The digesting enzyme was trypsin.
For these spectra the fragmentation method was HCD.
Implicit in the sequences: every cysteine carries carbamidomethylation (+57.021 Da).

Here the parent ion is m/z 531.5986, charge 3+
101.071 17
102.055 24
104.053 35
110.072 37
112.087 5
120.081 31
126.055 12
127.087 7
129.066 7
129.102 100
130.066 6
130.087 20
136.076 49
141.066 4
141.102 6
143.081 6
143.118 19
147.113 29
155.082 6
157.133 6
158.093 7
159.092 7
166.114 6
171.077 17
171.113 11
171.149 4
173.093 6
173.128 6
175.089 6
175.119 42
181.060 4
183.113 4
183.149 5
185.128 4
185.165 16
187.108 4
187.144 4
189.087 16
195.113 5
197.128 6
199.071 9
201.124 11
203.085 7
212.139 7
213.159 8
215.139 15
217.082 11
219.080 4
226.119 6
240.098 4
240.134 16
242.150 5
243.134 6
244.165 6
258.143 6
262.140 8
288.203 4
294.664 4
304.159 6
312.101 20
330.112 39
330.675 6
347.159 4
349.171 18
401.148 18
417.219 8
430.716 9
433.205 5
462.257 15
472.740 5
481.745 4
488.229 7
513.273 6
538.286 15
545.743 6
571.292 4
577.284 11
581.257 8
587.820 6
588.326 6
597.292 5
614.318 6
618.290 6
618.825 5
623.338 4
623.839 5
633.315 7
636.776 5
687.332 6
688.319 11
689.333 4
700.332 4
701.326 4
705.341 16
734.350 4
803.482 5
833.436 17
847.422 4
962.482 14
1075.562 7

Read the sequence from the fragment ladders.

The neutral mass is 1591.774 Da for the 3+ precursor at m/z 531.5986.

y ladder, starting at 19.018 for water plus a proton, read from the C-terminus:
y1 147.113: +128.095 = K
y2 262.140: +115.027 = D
y3 349.171: +87.031 = S
y4 462.257: +113.086 = L/I
y5 577.284: +115.027 = D
y6 705.341: +128.057 = Q
y7 833.436: +128.095 = K
y8 962.482: +129.046 = E
y9 1075.562: +113.080 = L/I
Between the last y ion and the whole peptide (MH+): 517.22 = an unassigned stretch

Partial sequence: (517.22 Da)LEKQDLSDK. Read L as L or I.

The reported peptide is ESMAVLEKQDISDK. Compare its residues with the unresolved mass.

The gap of 517.22 is ESMAV, calculated 517.221.
Its calculated mass is 1591.776 Da, and the precursor gives 1591.774.

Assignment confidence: firm, 99%
Peak annotations:
101.071,immonium Q
102.055,a1
104.053,immonium M
129.102,y1-H2O
130.087,y1-NH3
147.113,y1
175.089,y3++
189.087,a2
199.071,b2-H2O
217.082,b2
262.140,y2
330.112,b3-H2O
349.171,y3
401.148,b4-H2O
417.219,y7++
462.257,y4
472.740,y8-H2O++
481.745,y8++
538.286,y9++
577.284,y5
587.820,y10++
588.326,y10++ M+1
623.338,y11++
623.839,y11++ M+1
687.332,y6-H2O
688.319,y6-NH3
705.341,y6
833.436,y7
962.482,y8
1075.562,y9